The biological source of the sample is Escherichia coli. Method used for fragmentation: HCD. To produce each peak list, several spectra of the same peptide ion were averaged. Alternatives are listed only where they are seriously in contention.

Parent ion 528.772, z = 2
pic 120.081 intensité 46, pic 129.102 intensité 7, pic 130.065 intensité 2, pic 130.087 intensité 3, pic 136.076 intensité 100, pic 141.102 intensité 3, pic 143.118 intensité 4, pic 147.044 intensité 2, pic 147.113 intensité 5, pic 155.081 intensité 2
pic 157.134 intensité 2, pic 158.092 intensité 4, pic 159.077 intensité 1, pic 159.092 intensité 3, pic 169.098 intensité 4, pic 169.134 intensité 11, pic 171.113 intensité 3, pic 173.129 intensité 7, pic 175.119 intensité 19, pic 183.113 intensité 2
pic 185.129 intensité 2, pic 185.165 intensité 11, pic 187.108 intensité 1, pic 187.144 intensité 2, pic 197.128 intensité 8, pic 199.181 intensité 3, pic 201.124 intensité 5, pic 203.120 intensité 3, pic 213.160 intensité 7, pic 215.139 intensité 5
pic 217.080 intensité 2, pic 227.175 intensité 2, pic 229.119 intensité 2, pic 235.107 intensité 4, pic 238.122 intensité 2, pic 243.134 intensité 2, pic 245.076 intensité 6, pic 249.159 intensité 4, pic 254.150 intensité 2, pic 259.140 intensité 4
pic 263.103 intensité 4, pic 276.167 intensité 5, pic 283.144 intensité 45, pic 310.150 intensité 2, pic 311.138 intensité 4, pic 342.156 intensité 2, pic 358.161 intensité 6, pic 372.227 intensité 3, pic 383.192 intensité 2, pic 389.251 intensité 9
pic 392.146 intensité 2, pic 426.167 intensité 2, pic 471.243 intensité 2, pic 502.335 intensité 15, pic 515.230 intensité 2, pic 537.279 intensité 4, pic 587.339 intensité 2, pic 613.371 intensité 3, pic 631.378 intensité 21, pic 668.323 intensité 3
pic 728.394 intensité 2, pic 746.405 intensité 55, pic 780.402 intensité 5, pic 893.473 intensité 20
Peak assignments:
mz,ion
175.119,y1+
276.167,y2+
389.251,y3+
502.335,y4+
631.378,y5+
746.405,y6+
893.473,y7+
311.138,b2+
426.167,b3+
158.092,y1-NH3+
259.140,y2-NH3+
372.227,y3-NH3+
613.371,y5-H2O+
728.394,y6-H2O+
283.144,a2+
187.144,internal LT-CO
197.128,internal LT-H2O
199.181,internal LL-CO
215.139,internal LT
217.080,internal DE-CO
227.175,internal LL
235.107,internal FD-CO
243.134,internal EL
245.076,internal DE
263.103,internal FD
358.161,internal DEL
392.146,internal FDE
471.243,internal DELL
120.081,immonium F
136.076,immonium Y
Interpretation: YFDELLTR (prob. 0.99)
Molecular formula: C49H73N11O15
Calculated mass: 1055.5288 Da
Bond coverage: 7 of 7